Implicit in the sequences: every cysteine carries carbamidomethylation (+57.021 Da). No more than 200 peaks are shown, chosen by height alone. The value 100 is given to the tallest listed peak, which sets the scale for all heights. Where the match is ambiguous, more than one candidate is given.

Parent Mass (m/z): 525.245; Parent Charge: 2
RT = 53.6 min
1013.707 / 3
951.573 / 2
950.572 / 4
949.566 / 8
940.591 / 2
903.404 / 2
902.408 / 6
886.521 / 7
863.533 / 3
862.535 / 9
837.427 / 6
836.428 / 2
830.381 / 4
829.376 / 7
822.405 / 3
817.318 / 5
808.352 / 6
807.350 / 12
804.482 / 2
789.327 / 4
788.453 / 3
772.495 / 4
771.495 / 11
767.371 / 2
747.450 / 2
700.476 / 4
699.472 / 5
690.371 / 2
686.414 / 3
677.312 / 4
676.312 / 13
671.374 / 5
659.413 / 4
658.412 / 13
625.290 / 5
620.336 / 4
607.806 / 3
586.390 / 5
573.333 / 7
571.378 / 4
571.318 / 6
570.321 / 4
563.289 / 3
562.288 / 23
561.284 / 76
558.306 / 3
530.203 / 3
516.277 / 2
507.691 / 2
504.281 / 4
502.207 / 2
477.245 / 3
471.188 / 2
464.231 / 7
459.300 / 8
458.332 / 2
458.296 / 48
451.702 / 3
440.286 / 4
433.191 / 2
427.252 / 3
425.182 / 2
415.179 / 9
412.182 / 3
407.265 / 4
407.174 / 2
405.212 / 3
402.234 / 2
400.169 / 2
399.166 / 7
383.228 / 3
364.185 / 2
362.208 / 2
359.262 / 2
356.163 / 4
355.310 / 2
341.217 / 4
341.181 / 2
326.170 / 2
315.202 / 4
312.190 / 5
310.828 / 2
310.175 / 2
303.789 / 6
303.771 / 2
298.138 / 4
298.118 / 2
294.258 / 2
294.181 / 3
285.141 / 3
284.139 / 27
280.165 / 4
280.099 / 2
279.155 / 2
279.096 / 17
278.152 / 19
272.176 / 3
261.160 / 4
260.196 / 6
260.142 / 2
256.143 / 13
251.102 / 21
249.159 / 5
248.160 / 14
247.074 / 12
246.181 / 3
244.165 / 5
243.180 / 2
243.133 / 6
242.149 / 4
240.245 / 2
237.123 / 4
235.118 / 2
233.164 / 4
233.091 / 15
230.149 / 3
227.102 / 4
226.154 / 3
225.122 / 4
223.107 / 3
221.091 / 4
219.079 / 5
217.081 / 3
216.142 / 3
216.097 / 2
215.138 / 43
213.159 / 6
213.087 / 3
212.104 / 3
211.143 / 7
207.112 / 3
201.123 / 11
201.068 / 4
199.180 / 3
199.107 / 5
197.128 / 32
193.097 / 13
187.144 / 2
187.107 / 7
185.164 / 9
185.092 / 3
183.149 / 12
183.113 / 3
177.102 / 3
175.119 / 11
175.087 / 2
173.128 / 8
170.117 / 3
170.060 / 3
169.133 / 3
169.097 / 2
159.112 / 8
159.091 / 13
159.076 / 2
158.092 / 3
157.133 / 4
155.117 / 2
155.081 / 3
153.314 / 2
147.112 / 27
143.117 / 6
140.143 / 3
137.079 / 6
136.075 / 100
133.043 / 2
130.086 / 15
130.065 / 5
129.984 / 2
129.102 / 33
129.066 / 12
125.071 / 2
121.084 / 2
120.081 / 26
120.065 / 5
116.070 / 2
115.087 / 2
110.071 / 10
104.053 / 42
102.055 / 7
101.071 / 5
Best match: EIMDPWMK
Assignment confidence: 99%
Elemental formula: C47H72N10O13S2 | Calculated mass: 1048.4722 Da | Explained intensity: 30% | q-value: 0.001 | Protein: glutamyl aminopeptidase (LOC116299877, A0A6P8I8R5) | Location: 568-575 | Order not shown by the fragments: E1-I2
Identified fragments: a1 = 102.055 | immonium M = 104.053 | y1-H2O = 129.102 | y1-NH3 = 130.086 | y1 = 147.112 | immonium W = 159.091 | a2 = 215.138 | a2 isotope = 216.142 | b2-H2O = 225.122 | b2 = 243.133 | y2-H2O = 260.142 | y2 = 278.152 | y2 isotope = 279.155 | b3-H2O = 356.163 | internal DPW = 399.166 | internal DPW isotope = 400.169 | internal PWM = 415.179 | y3 = 464.231 | b4-H2O = 471.188 | internal MDPW = 530.203 | y4 = 561.284 | y4 isotope = 562.288 | y4 2nd isotope = 563.289 | y5 = 676.312 | y5 isotope = 677.312 | y6 = 807.350 | y6 isotope = 808.352

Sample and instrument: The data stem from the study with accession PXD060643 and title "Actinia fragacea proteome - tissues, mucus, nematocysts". Sampled organism(s): Actinia fragacea. The sample: material: nematocysts; extract: SDT buffer protein extract, trypsin digest. The peptides result from digestion with trypsin. Measurements were performed with Q Exactive HF as the instrument.